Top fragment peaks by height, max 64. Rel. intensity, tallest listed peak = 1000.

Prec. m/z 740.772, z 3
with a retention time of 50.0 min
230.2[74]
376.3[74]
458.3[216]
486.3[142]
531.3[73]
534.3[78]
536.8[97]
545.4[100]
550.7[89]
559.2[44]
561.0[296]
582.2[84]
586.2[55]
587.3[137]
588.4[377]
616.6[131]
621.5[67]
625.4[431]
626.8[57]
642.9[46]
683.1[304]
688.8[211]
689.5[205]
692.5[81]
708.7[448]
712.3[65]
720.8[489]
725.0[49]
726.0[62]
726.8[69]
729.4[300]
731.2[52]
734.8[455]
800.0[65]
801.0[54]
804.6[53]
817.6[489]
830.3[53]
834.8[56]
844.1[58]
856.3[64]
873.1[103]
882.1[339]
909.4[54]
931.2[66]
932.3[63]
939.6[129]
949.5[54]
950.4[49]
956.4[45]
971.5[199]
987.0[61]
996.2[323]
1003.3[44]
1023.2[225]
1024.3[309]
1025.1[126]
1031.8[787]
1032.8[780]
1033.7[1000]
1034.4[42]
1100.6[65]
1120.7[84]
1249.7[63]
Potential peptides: unassigned
Precursor neutral mass: 2219.294 Da

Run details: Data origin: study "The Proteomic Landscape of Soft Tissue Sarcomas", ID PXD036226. Species sampled: Homo sapiens. Proteomic profiling of formalin-fixed paraffin-embedded tumour specimens from 321 soft tissue sarcoma patients across 11 histological subtypes, to find molecular subgroups and prognostic signatures. Samples were multiplexed with TMT 11-plex alongside a pooled reference channel and fractionated, so each run holds a mix of patients. The sample: material: formalin-fixed paraffin-embedded tumour tissue; clinical group: soft tissue sarcoma; mixed: 10 sarcoma patient samples plus pooled reference; fraction: high-pH fraction 05. Enzyme: trypsin. Which instrument and fragmentation? Orbitrap Fusion Lumos and CID. Fragment masses are of low resolution, good to about 0.5 m/z.